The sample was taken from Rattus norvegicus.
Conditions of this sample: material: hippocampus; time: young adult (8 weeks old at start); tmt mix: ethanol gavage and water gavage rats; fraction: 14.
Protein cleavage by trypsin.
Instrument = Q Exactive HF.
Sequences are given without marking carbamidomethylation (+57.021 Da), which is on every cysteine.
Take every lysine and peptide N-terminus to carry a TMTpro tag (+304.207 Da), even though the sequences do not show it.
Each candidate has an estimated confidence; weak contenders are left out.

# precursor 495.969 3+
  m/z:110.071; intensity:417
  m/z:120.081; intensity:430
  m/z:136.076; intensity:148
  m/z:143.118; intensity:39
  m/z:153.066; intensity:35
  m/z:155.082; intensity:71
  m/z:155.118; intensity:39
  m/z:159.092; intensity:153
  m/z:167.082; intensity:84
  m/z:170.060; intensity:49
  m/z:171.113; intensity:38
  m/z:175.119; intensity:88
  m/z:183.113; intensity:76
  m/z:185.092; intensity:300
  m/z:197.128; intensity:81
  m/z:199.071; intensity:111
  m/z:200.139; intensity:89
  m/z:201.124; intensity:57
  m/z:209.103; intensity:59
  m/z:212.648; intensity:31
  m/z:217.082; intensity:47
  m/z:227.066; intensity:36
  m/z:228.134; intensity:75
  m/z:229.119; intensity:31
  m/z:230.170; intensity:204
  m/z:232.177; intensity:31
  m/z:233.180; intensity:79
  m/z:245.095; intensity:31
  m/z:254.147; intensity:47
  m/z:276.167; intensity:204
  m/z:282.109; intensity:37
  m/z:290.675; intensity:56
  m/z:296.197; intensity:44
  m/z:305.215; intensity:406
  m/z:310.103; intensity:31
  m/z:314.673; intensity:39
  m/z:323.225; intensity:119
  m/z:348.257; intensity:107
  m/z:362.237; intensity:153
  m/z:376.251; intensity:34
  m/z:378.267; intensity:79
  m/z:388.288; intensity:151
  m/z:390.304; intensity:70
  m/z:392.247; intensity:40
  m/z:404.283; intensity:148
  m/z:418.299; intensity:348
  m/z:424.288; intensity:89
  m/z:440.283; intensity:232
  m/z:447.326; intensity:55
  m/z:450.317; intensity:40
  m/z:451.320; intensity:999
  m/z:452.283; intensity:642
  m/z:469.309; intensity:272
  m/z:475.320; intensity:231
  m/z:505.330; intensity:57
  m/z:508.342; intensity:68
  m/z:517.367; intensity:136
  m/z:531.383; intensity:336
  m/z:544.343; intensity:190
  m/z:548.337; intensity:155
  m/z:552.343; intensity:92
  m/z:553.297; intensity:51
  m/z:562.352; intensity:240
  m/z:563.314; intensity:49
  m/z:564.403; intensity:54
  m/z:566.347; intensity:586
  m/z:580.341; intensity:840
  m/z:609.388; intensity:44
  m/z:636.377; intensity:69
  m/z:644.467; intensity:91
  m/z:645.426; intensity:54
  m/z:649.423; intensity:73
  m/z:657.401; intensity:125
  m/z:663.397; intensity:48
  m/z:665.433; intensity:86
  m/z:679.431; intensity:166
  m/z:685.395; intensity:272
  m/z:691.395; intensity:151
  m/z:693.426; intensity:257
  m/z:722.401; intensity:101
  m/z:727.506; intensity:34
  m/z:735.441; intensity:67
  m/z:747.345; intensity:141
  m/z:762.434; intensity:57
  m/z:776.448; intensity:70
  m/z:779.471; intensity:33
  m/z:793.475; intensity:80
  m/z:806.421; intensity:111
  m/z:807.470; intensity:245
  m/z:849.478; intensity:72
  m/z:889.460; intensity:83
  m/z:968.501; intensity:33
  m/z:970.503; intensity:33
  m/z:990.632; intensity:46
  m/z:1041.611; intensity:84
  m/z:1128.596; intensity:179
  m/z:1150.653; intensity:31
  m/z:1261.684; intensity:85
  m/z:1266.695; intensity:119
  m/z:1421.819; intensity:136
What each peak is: 120.08 (immonium F), 305.22 (cleaved tag), 424.29 (a1), 451.32 (y1), 452.28 (b1), 548.34 (y2-H2O), 552.34 (a2), 563.31 (b2-NH3), 566.35 (y2), 580.34 (b2), 665.43 (a3), 679.43 (y3), 693.43 (b3), 776.45 (y4-NH3), 779.47 (a4), 793.48 (y4), 807.47 (b4)
Assignment: FQLNLDK
Estimated confidence: 99%
Modified residues: only the fixed ones
Elemental formula: C56[13C]14H114N12[15N]4O18
Theoretical neutral mass: 1484.8848 Da
Explained intensity: 38%
Bond coverage: 6 of 6
Measured neutral mass: 1484.885 Da